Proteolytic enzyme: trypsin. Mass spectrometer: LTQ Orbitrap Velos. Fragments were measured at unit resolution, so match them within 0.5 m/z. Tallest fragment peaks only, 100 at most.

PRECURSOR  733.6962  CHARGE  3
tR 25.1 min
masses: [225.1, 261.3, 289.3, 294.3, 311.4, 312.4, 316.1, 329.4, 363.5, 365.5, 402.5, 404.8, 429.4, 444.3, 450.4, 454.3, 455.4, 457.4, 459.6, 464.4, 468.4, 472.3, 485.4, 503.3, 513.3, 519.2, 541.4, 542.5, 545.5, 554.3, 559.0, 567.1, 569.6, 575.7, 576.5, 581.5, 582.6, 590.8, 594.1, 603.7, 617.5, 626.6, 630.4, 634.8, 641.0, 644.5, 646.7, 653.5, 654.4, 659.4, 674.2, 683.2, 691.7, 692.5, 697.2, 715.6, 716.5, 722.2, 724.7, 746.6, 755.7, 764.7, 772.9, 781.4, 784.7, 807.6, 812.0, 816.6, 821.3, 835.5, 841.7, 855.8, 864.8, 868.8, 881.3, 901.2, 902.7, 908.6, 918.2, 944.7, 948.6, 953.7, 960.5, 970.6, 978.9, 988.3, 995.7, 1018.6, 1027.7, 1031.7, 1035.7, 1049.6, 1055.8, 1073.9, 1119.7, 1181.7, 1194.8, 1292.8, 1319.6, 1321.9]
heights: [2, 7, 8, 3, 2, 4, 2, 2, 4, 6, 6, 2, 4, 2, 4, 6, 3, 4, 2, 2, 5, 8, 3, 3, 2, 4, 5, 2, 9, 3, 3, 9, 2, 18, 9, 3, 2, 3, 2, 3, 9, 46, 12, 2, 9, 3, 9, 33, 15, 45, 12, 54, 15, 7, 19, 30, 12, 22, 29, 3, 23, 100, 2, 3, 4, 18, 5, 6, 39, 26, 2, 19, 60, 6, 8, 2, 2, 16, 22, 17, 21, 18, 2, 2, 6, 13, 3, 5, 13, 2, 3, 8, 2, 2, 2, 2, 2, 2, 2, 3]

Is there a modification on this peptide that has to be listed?
Yes, cyclisation to pyroglutamate on the N-terminus and carbamidomethylation on C4.

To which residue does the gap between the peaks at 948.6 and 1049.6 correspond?
Gap 101.0: threonine (T), residue mass 101.0.

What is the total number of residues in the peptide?
19 residues long.

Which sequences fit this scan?
(pyro)-QISC(cam)SLYLTNKTDNNVAFK (prob. 0.99)

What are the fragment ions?
312.4 = b3 | 365.5 = y3 | 454.3 = b4-H2O | 464.4 = y4 | 472.3 = b4 | 541.4 = b5-H2O | 567.1 = y10-H2O^2 | 575.7 = y10^2 | 617.5 = y11-H2O^2 | 626.6 = y11^2 | 630.4 = y16^3 | 646.7 = b11^2 | 659.4 = y17^3 | 683.2 = y12^2 | 697.2 = b12^2 | 755.7 = y13-H2O^2 | 764.7 = y13^2 | 807.6 = y7 | 821.3 = y14^2 | 835.5 = b7 | 855.8 = y15-H2O^2 | 864.8 = y15^2 | 908.6 = y8 | 918.2 = b16^2 | 944.7 = y16^2 or b17-H2O^2 | 948.6 = b8 | 953.7 = b17^2 | 988.3 = y17^2 | 1049.6 = b9

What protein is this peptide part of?
Vesicle-associated protein 1-1 (PVA11, Q8VZ95), residues 39 to 57 (not unique: other genes encoding it, 2).